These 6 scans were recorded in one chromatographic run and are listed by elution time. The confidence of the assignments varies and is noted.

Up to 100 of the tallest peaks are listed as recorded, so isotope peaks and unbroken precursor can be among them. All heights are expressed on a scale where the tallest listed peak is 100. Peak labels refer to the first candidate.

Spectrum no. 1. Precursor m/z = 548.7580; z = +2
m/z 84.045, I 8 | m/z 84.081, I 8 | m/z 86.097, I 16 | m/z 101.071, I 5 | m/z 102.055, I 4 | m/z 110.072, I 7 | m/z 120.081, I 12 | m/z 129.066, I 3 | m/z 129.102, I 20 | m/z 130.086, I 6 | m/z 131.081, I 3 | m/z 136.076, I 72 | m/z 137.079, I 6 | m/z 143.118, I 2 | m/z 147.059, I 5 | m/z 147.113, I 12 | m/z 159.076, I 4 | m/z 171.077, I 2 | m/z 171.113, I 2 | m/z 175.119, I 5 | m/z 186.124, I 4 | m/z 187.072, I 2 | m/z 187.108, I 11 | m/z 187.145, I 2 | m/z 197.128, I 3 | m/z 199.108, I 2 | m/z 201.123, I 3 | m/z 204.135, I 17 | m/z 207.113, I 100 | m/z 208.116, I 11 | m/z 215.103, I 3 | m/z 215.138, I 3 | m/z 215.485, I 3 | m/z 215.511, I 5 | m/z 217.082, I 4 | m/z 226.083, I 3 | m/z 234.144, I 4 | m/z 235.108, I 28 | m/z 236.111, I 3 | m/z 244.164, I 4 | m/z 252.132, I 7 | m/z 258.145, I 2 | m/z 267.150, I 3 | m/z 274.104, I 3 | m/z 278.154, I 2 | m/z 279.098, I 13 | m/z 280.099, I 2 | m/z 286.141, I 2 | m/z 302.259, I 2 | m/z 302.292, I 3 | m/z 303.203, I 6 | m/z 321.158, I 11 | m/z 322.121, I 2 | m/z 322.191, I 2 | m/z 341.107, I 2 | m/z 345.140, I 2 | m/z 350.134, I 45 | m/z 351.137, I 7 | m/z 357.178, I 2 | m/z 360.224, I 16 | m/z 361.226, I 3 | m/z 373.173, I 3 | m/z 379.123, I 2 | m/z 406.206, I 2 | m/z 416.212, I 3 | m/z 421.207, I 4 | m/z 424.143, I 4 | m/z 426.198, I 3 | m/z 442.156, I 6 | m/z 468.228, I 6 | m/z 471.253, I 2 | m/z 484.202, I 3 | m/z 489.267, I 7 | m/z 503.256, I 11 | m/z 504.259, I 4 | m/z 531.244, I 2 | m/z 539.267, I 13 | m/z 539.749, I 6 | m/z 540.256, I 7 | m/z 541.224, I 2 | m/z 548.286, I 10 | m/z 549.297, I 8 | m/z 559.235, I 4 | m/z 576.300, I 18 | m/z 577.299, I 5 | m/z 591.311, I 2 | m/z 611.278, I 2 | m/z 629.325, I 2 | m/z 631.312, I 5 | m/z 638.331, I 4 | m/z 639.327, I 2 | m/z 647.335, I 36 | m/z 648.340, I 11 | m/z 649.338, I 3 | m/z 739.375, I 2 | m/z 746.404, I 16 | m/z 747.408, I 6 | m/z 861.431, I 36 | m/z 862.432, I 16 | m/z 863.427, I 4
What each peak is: 129.10 [y1-H2O] | 539.27 [y4] | 120.08 [imm(F)] | 147.11 [y1] | 321.16 [y2] | 84.08 [imm(K-NH3)] | 84.05 [imm(Q-NH3)] | 539.75 [p-H2O²⁺] | 468.23 [y3] | 130.09 [y1-NH3] | 442.16 [b4-NH3] | 101.07 [a1] | 638.33 [y5] | 226.08 [b2-NH3] | 739.38 [y6] | 341.11 [b3-NH3] | 611.28 [b6-H2O] | 541.22 [b5-NH3]
Suggested sequence: QNDTVAFC[Propionamide]K
How sure: toss-up, 40%

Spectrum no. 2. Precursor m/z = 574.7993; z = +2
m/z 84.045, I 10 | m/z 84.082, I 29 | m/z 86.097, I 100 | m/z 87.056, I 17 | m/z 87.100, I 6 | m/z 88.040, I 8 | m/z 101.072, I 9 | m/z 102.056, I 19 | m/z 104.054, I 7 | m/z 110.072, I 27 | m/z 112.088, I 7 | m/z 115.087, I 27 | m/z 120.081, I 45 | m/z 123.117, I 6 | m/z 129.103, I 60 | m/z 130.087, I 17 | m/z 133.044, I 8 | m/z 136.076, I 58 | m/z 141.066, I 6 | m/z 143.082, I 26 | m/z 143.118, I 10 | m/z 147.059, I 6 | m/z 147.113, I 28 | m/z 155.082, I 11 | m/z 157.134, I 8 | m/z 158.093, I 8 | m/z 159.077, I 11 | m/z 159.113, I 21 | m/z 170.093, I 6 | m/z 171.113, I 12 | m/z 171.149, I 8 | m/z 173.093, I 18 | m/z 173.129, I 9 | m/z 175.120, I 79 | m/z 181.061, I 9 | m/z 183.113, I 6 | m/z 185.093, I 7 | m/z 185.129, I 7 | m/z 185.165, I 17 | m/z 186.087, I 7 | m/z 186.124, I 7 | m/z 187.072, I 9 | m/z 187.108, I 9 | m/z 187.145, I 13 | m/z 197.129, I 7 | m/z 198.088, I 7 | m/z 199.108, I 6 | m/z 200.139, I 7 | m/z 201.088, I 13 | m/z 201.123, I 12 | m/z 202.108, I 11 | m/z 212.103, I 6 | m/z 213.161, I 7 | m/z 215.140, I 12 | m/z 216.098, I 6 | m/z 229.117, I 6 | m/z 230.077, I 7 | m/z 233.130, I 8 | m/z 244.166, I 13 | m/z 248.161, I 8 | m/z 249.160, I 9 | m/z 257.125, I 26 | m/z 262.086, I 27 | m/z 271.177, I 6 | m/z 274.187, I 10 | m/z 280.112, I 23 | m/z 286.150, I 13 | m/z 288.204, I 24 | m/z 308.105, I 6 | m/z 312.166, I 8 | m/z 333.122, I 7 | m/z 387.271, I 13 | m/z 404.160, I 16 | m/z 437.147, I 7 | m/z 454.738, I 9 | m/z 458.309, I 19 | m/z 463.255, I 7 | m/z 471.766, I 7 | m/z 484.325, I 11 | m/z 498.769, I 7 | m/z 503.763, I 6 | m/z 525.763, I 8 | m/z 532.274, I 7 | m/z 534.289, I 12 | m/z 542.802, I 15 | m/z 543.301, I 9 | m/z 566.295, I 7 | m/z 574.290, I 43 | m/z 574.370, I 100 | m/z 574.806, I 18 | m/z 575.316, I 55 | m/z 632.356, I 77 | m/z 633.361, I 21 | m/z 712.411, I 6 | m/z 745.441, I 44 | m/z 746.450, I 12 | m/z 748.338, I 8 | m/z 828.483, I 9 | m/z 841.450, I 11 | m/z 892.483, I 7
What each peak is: 86.10 [imm(L/I)] | 175.12 [y1] | 632.36 [y5] | 745.44 [y6] | 115.09 [a2] | 143.08 [b2] | 257.13 [b3] | 288.20 [y2] | 633.36 [y5 isotope] | 458.31 [y4] | 87.06 [imm(N)] | 404.16 [b4] | 542.80 [p-CH4SO²⁺] | 387.27 [y3] | 746.45 [y6 isotope] | 543.30 [p-CH4SO²⁺ isotope] | 828.48 [y7-CH4SO] | 158.09 [y1-NH3] | 471.77 [y8-CH4SO²⁺] | 333.12 [int ANM[Oxidation]] | 892.48 [y7] | 112.09 [imm(R-NH3)] | 104.05 [imm(M)] | 87.10 [imm(L/I) isotope] | 271.18 [y2-NH3] | 503.76 [y8²⁺]
Suggested sequence: AANM[Oxidation]IC[Propionamide]AVLR
How sure: very likely, 90%
PTMs: oxidation on M4 and propionamide on C6 | Chemical formula: C47H85N15O14S2 | Residues the ladder does not order: none

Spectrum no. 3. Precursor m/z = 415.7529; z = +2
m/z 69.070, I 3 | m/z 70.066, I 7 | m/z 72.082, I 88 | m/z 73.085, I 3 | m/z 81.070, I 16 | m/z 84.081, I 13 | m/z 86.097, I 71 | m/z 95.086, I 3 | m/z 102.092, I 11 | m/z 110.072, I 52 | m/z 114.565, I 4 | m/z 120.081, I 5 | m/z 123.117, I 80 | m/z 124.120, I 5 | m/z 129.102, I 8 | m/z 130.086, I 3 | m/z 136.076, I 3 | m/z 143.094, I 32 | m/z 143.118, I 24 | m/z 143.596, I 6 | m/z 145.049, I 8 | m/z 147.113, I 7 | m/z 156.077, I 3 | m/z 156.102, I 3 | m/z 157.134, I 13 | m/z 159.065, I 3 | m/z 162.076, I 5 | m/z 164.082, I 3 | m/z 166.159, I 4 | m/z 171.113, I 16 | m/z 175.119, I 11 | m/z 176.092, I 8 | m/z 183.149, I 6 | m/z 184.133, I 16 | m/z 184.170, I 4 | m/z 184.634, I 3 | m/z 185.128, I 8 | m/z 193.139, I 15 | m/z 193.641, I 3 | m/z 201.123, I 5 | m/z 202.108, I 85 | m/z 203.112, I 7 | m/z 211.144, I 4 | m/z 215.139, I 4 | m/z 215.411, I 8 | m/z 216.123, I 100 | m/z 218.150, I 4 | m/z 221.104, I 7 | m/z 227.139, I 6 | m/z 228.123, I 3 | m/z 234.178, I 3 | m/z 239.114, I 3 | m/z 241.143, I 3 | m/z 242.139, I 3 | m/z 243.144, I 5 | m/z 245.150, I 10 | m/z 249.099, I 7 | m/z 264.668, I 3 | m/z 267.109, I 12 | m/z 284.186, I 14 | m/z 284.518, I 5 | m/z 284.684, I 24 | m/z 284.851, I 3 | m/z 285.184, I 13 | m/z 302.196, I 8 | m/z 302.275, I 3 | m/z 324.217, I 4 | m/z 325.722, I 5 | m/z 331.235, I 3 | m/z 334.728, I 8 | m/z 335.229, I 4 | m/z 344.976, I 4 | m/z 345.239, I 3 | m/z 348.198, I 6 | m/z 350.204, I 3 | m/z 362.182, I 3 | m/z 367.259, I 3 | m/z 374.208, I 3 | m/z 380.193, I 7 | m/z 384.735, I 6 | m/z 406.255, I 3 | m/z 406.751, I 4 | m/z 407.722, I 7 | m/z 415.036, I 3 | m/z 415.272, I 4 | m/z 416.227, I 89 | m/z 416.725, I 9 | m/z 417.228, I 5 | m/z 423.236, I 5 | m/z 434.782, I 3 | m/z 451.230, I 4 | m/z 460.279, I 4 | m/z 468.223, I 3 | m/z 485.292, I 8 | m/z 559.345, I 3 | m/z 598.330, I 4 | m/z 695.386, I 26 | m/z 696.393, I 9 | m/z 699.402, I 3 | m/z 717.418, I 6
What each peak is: 72.08 [imm(V)] | 86.10 [imm(L/I)] | 143.12 [a2] | 171.11 [b2] | 84.08 [imm(K-NH3)] | 129.10 [y1-H2O] | 147.11 [y1] | 717.42 [y7] | 201.12 [y2-NH3] | 218.15 [y2] | 460.28 [y4] | 406.75 [p-H2O²⁺] | 73.09 [imm(V) isotope] | 699.40 [y7-H2O] | 350.20 [y7-H2O²⁺] | 130.09 [y1-NH3] | 559.35 [y5] | 331.24 [y3]
Suggested sequence: IGTVELAK
How sure: very likely, 90%
PTMs: none | Chemical formula: C37H67N9O12 | Residues the ladder does not order: none

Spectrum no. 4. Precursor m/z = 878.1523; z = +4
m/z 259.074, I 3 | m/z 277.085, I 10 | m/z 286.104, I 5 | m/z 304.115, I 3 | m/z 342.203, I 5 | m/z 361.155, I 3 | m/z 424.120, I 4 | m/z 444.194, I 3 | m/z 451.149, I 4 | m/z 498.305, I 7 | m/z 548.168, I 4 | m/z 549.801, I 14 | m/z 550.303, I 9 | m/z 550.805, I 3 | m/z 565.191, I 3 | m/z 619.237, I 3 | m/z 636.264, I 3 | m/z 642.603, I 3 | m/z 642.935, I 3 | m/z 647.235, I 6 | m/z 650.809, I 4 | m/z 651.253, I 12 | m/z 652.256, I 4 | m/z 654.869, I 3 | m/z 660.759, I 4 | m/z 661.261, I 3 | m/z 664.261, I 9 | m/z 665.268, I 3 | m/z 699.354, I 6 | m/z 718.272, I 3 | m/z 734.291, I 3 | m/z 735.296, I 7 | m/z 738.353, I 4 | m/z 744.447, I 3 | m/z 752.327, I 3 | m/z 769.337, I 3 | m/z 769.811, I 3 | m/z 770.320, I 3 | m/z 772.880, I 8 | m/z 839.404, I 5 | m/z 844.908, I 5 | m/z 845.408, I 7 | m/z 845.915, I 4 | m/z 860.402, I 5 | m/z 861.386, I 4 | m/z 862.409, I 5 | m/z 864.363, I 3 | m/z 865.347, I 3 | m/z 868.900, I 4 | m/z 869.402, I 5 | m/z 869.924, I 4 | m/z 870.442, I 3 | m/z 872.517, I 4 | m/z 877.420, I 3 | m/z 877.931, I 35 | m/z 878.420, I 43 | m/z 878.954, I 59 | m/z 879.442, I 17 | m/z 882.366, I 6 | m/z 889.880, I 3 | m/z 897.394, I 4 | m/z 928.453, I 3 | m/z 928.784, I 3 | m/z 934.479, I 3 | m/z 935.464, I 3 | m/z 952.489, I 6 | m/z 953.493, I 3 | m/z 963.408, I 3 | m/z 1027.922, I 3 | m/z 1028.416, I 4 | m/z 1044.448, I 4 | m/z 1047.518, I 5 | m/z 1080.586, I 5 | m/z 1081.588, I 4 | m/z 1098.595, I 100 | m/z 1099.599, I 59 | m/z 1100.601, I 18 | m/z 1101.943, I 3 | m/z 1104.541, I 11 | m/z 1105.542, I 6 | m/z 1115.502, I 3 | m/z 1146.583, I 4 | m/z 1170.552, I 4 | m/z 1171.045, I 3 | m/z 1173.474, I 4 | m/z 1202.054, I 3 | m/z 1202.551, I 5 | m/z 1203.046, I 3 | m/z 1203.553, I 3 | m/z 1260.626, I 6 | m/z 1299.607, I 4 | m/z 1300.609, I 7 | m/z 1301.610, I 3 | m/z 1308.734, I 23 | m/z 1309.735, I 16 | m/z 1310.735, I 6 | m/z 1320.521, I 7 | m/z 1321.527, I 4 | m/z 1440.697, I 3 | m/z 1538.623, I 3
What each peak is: 1098.60 [y9] | 1099.60 [y9 isotope] | 1308.73 [y11] | 1100.60 [y9 2nd isotope] | 1309.74 [y11 isotope] | 549.80 [y9²⁺] | 277.09 [int EM[Oxidation]] | 664.26 [b6] | 550.30 [y9²⁺ isotope] | 735.30 [b7] | 498.31 [y4] | 1310.74 [y11 2nd isotope] | 882.37 [b8] | 647.24 [b6-NH3] | 1080.59 [y9-H2O] | 1202.55 [y20²⁺ isotope] | 286.10 [b3-H2O] | 738.35 [int PEQFVH] | 1081.59 [y9-H2O isotope] | 424.12 [int MEM[Dioxidation]] | 548.17 [b5-NH3] | 451.15 [b4] | 1203.05 [y20²⁺ 2nd isotope] | 718.27 [b7-NH3] | 259.07 [int EM[Oxidation]-H2O] | 1202.05 [y20²⁺] | 654.87 [y11²⁺] | 636.26 [a6] | 889.88 [b16²⁺] | 565.19 [b5] | 304.12 [b3] | 1203.55 [y20²⁺ 3rd isotope] | 744.45 [y6] | 865.35 [b8-NH3] | 864.36 [b8-H2O] | 752.33 [b14-H2O²⁺] | 361.16 [int M[Oxidation]NV] | 665.27 [b6 isotope] | 550.81 [y9²⁺ 2nd isotope]
Suggested sequence: SSEM[Oxidation]NVAFPKPDSDEQMEM[Dioxidation]PIPEQFVHTIK
How sure: toss-up, 45%
Alternative assignments: SSEM[Oxidation]NVAFPKPDSDEQM[Dioxidation]EMPIPEQFVHTIK (toss-up, 45%)
The fragments leave the site open.

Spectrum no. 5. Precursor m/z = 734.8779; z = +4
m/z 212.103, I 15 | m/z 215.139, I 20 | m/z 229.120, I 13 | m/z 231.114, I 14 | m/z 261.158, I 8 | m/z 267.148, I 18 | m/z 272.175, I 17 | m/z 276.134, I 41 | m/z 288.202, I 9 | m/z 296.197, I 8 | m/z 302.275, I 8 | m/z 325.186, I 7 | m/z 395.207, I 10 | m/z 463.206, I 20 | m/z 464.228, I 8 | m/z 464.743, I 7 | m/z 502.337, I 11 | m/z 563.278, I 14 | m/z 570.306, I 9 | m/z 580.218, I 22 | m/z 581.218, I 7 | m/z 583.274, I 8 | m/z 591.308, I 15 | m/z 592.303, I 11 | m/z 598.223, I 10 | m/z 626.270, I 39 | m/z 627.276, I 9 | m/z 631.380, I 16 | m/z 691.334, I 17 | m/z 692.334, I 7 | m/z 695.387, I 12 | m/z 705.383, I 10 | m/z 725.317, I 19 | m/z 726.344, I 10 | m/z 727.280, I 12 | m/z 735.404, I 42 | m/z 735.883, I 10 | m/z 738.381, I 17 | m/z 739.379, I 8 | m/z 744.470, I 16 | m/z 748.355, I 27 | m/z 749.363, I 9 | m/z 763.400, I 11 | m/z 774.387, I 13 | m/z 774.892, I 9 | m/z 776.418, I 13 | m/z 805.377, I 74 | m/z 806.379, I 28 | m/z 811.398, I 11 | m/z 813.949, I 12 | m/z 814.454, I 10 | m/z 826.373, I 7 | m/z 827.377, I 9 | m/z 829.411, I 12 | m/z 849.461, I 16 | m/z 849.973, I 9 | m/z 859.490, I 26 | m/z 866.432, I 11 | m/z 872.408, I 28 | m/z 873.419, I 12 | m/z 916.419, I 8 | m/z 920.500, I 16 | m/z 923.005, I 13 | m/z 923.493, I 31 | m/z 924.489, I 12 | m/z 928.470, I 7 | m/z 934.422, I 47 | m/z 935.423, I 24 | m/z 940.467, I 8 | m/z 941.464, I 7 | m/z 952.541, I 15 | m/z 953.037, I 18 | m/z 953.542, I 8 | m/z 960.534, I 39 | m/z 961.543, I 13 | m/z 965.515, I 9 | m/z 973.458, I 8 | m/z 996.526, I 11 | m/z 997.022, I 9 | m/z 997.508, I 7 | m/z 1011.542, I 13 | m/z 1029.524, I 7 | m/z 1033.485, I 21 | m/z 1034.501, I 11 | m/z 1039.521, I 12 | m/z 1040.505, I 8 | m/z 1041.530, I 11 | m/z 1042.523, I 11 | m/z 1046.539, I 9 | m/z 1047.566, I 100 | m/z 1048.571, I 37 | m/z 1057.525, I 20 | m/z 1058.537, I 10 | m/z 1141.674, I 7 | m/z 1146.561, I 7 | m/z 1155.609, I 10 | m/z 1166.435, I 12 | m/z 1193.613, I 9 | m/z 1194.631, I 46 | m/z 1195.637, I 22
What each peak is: 738.38 [y7] | 591.31 [y6] | 774.39 [y14²⁺] | 866.43 [y8] | 1193.61 [b10] | 774.89 [y14²⁺ isotope] | 1046.54 [b9] | 965.52 [y9] | 739.38 [y7 isotope] | 261.16 [y2] | 1029.52 [b9-NH3]
Suggested sequence: TGK[Methyl]PVEIC[Carbamidomethyl]FFPVPNLEEVQFGTATNK
How sure: long shot, 25%
Alternative assignments: TGKPVE[Methyl]IC[Carbamidomethyl]FFPVPNLEEVQFGTATNK (long shot, 10%)
The fragments leave the site open.

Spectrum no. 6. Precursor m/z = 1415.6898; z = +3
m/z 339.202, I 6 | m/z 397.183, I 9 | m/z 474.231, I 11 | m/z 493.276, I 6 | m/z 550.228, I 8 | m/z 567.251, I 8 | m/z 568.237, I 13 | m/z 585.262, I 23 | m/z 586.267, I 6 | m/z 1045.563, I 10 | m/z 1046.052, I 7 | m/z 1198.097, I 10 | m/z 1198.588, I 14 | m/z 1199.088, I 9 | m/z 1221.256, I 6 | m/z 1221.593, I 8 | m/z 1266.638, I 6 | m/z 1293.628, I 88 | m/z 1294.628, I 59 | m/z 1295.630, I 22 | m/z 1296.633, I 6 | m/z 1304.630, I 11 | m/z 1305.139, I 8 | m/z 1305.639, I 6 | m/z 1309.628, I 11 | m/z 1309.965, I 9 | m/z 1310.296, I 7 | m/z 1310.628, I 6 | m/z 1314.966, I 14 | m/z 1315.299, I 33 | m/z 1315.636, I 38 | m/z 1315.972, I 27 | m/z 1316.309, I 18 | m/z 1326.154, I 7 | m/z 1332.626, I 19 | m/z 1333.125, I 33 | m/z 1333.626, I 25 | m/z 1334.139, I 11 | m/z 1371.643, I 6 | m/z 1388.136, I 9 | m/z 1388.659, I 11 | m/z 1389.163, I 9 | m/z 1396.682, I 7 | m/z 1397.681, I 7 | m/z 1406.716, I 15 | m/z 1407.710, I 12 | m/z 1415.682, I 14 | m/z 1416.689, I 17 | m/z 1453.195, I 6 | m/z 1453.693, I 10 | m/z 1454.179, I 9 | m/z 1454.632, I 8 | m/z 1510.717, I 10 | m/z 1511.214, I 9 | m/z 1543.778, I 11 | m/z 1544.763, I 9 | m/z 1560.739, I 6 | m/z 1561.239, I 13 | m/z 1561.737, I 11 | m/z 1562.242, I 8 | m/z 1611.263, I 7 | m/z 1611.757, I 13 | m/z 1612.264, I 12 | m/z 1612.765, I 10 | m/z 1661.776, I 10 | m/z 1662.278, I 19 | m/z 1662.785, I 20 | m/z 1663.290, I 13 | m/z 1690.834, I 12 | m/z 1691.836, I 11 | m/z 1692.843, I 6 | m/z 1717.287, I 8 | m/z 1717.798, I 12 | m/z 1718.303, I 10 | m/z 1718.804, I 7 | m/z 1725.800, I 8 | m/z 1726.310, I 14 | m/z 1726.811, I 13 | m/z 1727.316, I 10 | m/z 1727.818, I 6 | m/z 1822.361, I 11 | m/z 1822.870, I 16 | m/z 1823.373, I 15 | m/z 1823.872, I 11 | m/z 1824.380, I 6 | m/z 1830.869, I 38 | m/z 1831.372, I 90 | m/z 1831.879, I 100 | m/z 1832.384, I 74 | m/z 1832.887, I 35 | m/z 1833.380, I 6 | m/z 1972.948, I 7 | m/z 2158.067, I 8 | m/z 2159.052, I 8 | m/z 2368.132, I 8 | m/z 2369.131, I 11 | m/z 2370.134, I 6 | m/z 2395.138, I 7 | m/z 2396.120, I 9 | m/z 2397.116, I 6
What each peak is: 1831.88 [y32²⁺ 2nd isotope] | 1831.37 [y32²⁺ isotope] | 1293.63 [y11] | 1832.38 [y32²⁺ 3rd isotope] | 1294.63 [y11 isotope] | 1830.87 [y32²⁺] | 1333.13 [y23²⁺ isotope] | 1333.63 [y23²⁺ 2nd isotope] | 585.26 [b6] | 1295.63 [y11 2nd isotope] | 1662.79 [y29²⁺ 2nd isotope] | 1662.28 [y29²⁺ isotope] | 1332.63 [y23²⁺] | 1822.87 [y32-NH3²⁺ isotope] | 1406.72 [y12] | 1823.37 [y32-NH3²⁺ 2nd isotope] | 1415.68 [p³⁺] | 1726.31 [y30²⁺ isotope] | 1611.76 [y28²⁺ isotope] | 1726.81 [y30²⁺ 2nd isotope] | 1561.24 [y27²⁺ isotope] | 1663.29 [y29²⁺ 3rd isotope] | 568.24 [b6-NH3] | 1717.80 [y30-NH3²⁺ isotope] | 1407.71 [y12 isotope] | 1612.26 [y28²⁺ 2nd isotope] | 1690.83 [y14] | 1334.14 [y23²⁺ 3rd isotope] | 1561.74 [y27²⁺ 2nd isotope] | 1822.36 [y32-NH3²⁺] | 1823.87 [y32-NH3²⁺ 3rd isotope] | 1691.84 [y14 isotope] | 1543.78 [y13] | 1727.32 [y30²⁺ 3rd isotope] | 1453.69 [y25²⁺ isotope] | 1612.77 [y28²⁺ 3rd isotope] | 1718.30 [y30-NH3²⁺ 2nd isotope] | 1661.78 [y29²⁺] | 1198.10 [y20²⁺] | 397.18 [int NPGQ] | 1388.14 [y24-NH3²⁺] | 567.25 [b6-H2O] | 1725.80 [y30²⁺] | 1717.29 [y30-NH3²⁺] | 1562.24 [y27²⁺ 3rd isotope] | 1718.80 [y30-NH3²⁺ 3rd isotope] | 1396.68 [y24²⁺] | 1611.26 [y28²⁺] | 2395.14 [y20] | 1560.74 [y27²⁺] | 1296.63 [y11 3rd isotope] | 1453.20 [y25²⁺] | 1692.84 [y14 2nd isotope] | 586.27 [b6 isotope] | 493.28 [int PGQPI] | 339.20 [int QPI]
Suggested sequence: STNPGQPIQTTTNLQGPDGC[Propionamide]NLFVFHIPNTMTNEALFR
How sure: likely, 70%

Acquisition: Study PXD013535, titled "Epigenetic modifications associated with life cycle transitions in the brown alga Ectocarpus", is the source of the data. The sample was prepared from Ectocarpus siliculosus. Histones acid-extracted from isolated nuclei, TCA-precipitated, separated on 14% SDS-PAGE; bands excised and digested with trypsin/LysC (or chymotrypsin, ArgC, elastase); nanoLC-MS/MS on Q Exactive HF-X or TripleTOF 6600, Mascot search. Conditions of this sample: strain: Ec32; material: histones from isolated nuclei; extract: acid-extracted histones, SDS-PAGE gel band, protease digest. Proteins were digested with trypsin. Acquisition details: instrument Q Exactive HF-X, fragmentation HCD.